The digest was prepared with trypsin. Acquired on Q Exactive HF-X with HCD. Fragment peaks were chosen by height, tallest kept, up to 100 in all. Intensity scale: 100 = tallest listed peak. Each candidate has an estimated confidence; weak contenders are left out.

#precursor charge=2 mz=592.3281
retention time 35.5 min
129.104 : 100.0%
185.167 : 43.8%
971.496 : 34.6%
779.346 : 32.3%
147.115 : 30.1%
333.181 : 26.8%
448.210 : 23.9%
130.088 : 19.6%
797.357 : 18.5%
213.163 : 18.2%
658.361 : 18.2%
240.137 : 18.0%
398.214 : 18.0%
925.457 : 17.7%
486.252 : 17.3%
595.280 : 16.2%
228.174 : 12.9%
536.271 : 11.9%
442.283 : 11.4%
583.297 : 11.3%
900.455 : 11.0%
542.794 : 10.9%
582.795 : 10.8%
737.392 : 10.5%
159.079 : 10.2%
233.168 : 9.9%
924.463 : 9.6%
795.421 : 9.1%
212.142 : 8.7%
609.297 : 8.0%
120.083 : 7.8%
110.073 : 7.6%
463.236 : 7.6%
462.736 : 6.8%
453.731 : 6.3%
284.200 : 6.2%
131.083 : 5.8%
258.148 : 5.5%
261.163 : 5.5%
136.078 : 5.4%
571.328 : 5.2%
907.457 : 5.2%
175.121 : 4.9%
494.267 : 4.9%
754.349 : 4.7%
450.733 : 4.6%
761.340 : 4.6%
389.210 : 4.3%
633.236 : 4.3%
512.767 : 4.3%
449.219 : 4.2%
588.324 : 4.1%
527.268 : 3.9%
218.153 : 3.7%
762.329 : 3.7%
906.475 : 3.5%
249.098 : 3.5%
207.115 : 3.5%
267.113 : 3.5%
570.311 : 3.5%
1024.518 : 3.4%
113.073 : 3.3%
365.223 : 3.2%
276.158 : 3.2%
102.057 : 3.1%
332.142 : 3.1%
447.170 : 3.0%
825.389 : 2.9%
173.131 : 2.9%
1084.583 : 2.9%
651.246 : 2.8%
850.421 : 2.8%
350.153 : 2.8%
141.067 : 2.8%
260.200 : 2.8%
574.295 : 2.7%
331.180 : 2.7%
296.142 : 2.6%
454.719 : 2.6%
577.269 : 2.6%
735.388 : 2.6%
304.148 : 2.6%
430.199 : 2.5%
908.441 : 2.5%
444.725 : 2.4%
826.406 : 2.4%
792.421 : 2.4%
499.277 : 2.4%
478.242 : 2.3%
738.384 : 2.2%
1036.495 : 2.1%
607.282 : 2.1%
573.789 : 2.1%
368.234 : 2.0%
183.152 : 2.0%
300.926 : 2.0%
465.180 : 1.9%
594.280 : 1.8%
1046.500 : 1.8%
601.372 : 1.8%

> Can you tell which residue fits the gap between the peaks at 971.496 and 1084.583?
Gap of 113.087 observed, consistent with residue mass 113.084 for leucine or isoleucine (L/I).

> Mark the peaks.
147.115 (y1 +K); 218.153 (y2 +A); 365.223 (y3 +F); 494.267 (y4 +E); 609.297 (y5 +D); 737.392 (y6 +K); 900.455 (y7 +Y); 450.733 (y7^2+); 971.496 (y8 +A); 486.252 (y8^2+); 1084.583 (y9 +I); 542.794 (y9^2+); 213.163 (b2 +VI); 284.200 (b3 +A); 129.104 (y1-18); 130.088 (y1-17); 185.167 (a2); 102.057 (immonium E); 120.083 (immonium F); 136.078 (immonium Y)

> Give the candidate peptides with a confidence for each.
VIAYKDEFAK
Probability correct: 99%